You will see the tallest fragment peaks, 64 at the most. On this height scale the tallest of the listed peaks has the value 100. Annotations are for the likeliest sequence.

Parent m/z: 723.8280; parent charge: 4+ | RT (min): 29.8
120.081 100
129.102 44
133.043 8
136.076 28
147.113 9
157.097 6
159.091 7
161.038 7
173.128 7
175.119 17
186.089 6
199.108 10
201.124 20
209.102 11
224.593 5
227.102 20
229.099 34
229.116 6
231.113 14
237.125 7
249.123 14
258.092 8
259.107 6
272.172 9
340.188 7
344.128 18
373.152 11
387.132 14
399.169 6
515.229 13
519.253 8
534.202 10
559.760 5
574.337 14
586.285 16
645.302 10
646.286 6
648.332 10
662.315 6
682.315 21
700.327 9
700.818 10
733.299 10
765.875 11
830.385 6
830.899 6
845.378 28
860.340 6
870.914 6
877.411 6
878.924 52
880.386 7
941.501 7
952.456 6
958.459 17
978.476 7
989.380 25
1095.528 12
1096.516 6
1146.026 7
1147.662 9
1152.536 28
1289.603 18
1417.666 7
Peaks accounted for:
y1 +R: 175.119
y4 +ENT: 519.253
y5 +Y: 682.315
y6 +Y: 845.378
y7 +L: 958.459
y8 +H: 1095.528
y9 +G: 1152.536
y10 +H: 1289.603
y10++: 645.302
y11 +Q: 1417.666
y12++ +I: 765.875
y14++ +PE: 878.924
y14+++: 586.285
y15++ +F: 952.456
b3 +C[Pyro-carbamidomethyl]IS: 344.128
b7: 860.340
b8 +E: 989.380
y11-NH3++: 700.818
a2: 229.099
internal IS-CO: 173.128
internal PE-CO: 199.108
internal IS: 201.124
internal PE: 227.102
internal PC[Carbamidomethyl]: 258.092
internal PEI: 340.188
internal PC[Carbamidomethyl]E: 387.132
internal KPC[Carbamidomethyl]E: 515.229
internal PC[Carbamidomethyl]EF: 534.202
immonium F: 120.081
immonium C(cam): 133.043
immonium Y: 136.076
Peptide candidates:
  C[Pyro-carbamidomethyl]ISMKPC[Carbamidomethyl]EFPEIQHGHLYYENTR	leaning
Observed mass: 2891.283 Da

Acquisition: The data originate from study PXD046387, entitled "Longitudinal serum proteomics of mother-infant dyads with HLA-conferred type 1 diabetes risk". Sample species: Homo sapiens. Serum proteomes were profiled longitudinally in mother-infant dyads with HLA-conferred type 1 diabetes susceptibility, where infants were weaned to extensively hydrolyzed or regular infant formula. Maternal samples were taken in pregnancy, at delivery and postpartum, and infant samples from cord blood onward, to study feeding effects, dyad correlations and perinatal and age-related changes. The proteins had been digested by trypsin. Fragmentation by HCD; spectra measured on Q Exactive HF.